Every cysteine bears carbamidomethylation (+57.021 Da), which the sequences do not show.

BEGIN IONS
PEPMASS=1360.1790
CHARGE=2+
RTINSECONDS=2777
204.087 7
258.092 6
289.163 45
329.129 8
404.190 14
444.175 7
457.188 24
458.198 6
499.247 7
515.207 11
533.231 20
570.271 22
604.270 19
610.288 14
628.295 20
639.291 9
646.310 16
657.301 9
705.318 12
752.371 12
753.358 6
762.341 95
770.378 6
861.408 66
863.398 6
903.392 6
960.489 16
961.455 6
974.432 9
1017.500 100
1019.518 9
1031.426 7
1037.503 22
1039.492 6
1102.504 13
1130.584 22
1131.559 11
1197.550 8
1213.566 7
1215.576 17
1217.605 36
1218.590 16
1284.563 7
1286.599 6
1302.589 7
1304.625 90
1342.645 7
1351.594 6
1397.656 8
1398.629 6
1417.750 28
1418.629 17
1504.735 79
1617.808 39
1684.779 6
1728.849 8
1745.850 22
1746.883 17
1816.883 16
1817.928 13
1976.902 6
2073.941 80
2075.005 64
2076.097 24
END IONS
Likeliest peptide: ALSGSTEPCAQLSISSIGVVGTAEDNR
ID confidence: very high, 99%
Modified residues: only the fixed ones
Calculated mass: 2718.3130 Da
Precursor error: +11.2 ppm
Matched intensity: 64%
Bond coverage: 18 of 26
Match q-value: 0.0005
Precursor neutral mass: 2718.343 Da
Annotated peaks:
258.09,int(PC)
289.16,y2
329.13,int(PCA)
404.19,y3
457.19,int(PCAQ)
499.25,b6-H2O
533.23,y4
570.27,int(PCAQL)
604.27,y5
628.30,b7-H2O
646.31,b7
657.30,int(PCAQLS)
705.32,y6
762.34,y7
861.41,y8
903.39,b9
960.49,y9
974.43,b10
1017.50,y10
1037.50,y20++
1102.50,b11
1130.58,y11
1197.55,b12-H2O
1215.58,b12
1217.61,y12
1302.59,b13
1304.63,y13
1397.66,b14-H2O
1398.63,b14-NH3
1417.75,y14
1504.74,y15
1728.85,y17-NH3

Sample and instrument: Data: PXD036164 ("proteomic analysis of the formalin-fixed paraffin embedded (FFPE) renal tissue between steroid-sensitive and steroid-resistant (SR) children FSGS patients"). This one is from Homo sapiens. Experimental condition: material: kidney biopsy, formalin-fixed paraffin-embedded; clinical group: focal segmental glomerulosclerosis (children). Enzymatic digestion was performed using trypsin. Note that the data were acquired on Q Exactive HF with HCD fragmentation.